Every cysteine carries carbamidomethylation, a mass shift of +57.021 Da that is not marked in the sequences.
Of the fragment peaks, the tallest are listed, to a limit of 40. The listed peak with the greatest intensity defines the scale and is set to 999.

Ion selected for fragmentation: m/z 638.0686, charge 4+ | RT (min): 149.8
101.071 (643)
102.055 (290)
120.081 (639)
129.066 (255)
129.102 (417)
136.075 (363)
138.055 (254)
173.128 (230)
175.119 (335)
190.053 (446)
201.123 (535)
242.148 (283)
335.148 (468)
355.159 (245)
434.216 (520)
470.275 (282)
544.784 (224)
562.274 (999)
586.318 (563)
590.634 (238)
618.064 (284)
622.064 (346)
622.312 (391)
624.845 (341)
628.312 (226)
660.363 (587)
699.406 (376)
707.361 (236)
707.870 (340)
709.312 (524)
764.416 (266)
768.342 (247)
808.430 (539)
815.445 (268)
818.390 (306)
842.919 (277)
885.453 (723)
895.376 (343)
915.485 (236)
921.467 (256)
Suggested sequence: GASKEILSEVERNLQDAM[Oxidation]QVCR - 0.99
Calculated mass: 2548.2374 Da | Intensity explained: 57% | From protein: T-complex protein 1 subunit gamma (CCT3, P49368) | Position in protein: 378-399 | Species: Homo sapiens | Precursor neutral mass: 2548.245 Da
Fragment matches:
mz,ion
175.119,y1
335.148,y2
434.216,y3
562.274,y4
709.312,y5
355.159,y5++
895.376,y7
129.066,b2
586.318,b6
699.406,b7
915.485,b9
707.361,b13++
885.453,b16++
590.634,b16+++
101.071,a2
622.064,precursor-CH4SO++++
173.128,int LS-CO
201.123,int LS
242.148,int LQ
102.055,immonium E
622.312,precursor-CH4SO++++ isotope

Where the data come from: The origin of the sample is Homo sapiens. The sample: material: prostate tissue (FFPE radical prostatectomy); extract: whole cell protein extract, SAX fractionated; method: Super-SILAC spike-in reference, Q Exactive. Protease: trypsin. Fragmentation | HCD.